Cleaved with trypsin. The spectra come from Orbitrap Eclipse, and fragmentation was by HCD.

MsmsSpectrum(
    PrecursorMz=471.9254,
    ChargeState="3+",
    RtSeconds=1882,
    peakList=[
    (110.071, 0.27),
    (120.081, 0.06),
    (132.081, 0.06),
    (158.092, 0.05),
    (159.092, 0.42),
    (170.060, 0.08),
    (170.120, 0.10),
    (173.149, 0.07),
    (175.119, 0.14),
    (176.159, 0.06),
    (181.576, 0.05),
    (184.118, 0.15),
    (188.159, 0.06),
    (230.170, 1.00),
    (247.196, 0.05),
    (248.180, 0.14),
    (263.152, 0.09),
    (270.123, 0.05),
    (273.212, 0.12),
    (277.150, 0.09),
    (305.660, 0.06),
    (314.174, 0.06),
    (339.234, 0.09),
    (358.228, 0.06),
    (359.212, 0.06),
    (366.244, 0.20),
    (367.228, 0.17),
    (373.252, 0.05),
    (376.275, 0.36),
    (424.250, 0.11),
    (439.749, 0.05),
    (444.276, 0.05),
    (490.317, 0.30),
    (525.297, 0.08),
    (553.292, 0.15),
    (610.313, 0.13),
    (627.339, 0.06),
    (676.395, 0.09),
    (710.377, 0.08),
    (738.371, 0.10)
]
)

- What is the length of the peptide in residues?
  The peptide is 8 residues long.

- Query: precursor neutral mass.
  Taking the proton mass 1.00728 off the m/z and then multiplying by 3 gives 1412.754 Da.

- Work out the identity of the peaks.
  230.17 intact tag | 159.09 W immonium | 376.28 y1 | 490.32 y2 | 110.07 H immonium | 367.23 b1 | 184.12 b1++ | 553.29 b3 | 610.31 b4 | 424.25 b2 | 738.37 b5 | 339.23 a1 | 676.40 y3 | 277.15 b3++ | 525.30 a3 | 710.38 a5 | 305.66 b4++

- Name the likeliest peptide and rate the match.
  1. (+229.16)-HGEGQWNK(+229.16) (99%)